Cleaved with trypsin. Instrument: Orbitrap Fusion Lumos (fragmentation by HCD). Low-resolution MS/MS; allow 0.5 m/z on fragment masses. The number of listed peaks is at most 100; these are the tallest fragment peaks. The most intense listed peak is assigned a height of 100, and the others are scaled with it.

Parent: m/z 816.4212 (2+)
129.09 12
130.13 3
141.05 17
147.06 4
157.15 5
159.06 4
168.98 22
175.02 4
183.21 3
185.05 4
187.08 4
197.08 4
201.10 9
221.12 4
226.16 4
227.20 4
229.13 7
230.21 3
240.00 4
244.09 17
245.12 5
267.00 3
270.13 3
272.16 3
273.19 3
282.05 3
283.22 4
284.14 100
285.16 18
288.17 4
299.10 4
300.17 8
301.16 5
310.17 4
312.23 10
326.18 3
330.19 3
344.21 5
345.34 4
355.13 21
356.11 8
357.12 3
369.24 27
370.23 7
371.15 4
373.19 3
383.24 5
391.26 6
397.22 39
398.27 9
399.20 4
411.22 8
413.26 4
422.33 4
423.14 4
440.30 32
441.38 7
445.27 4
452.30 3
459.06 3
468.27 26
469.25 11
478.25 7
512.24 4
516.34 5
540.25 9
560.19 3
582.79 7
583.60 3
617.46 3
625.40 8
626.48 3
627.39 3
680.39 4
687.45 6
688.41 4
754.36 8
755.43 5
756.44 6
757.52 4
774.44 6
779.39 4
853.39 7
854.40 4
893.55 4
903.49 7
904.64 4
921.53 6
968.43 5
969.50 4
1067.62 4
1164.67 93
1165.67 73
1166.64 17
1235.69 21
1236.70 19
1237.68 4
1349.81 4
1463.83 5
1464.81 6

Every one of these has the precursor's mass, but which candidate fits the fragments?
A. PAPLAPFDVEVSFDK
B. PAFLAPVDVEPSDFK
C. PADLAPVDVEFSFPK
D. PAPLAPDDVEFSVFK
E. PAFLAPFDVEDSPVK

Choose C, PADLAPVDVEFSFPK. Matched b and y ions stand at 5 for A, 5 for B, 18 for C, 5 for D and 3 for E.

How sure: 99%
Matched peaks:
129.09,y1-H2O
141.05,a2
147.06,y1
168.98,b2
226.16,y2-H2O
244.09,y2
284.14,b3
369.24,a4
373.19,y3-H2O
391.26,y3
397.22,b4
398.27,b4 M+1
440.30,a5
468.27,b5
469.25,b5 M+1
478.25,y4
582.79,y10^2+
625.40,y5
626.48,y5 M+1
754.36,y6
779.39,b8
853.39,y7
854.40,y7 M+1
968.43,y8
1067.62,y9
1164.67,y10
1165.67,y10 M+1
1235.69,y11
1236.70,y11 M+1
1463.83,y13
1464.81,y13 M+1